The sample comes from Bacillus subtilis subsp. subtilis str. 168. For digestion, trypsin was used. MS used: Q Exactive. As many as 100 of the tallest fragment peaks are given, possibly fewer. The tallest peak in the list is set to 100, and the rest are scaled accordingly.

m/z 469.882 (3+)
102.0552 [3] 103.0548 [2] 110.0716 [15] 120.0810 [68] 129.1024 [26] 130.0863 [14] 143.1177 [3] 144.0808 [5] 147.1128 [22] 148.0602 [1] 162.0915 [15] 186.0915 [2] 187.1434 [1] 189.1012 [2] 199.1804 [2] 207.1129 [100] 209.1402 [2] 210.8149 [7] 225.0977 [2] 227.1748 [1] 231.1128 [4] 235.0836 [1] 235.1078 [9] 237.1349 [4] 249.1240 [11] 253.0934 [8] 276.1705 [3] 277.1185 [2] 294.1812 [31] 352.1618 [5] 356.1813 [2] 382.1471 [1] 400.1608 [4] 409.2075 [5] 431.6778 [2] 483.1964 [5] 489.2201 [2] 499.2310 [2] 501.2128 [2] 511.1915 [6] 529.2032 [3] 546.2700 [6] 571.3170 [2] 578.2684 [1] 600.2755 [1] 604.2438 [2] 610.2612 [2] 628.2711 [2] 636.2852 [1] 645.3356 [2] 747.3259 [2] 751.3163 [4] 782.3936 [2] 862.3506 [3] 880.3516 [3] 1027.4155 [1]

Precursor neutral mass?
The value is 1406.624 Da, the product of (m/z − 1.00728) and 3.

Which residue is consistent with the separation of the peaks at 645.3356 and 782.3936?
Subtraction gives 137.0580, which matches the residue mass of histidine (H) (137.0589).

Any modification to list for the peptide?
No, nothing to report.

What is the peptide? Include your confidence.
SFEFDHVHDFK
ID confidence: very strong, 99%
Alternative assignments: none

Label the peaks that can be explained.
a2 = 207.1129 | imm(F) = 120.0810 | y2 = 294.1812 | y1-18 = 129.1024 | y1 = 147.1128 | imm(H) = 110.0716 | y1-17 = 130.0863 | int(FE-28) = 249.1240 | b2 = 235.1078 | int(DH) = 253.0934 | y4 = 546.2700 | int(DHV) = 352.1618 | y3 = 409.2075 | int(HV) = 237.1349 | int(FDH) = 400.1608 | int(EFDH) = 529.2032 | y2-18 = 276.1705 | imm(E) = 102.0552 | y5 = 645.3356 | int(DH-28) = 225.0977 | int(FDHV) = 499.2310 | int(DHVH) = 489.2201 | int(FE) = 277.1185 | int(HV-28) = 209.1402 | y6 = 782.3936 | y9-18^2+ = 578.2684

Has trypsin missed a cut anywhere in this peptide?
Missed sites: 0.

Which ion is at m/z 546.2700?
m/z 546.2700 = y4; the last 4 residues (HDFK), charge 1+.

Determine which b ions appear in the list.
b2.

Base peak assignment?
The ion a2 accounts for m/z 207.1129: the first 2 residues (SF), charge 1+, minus CO.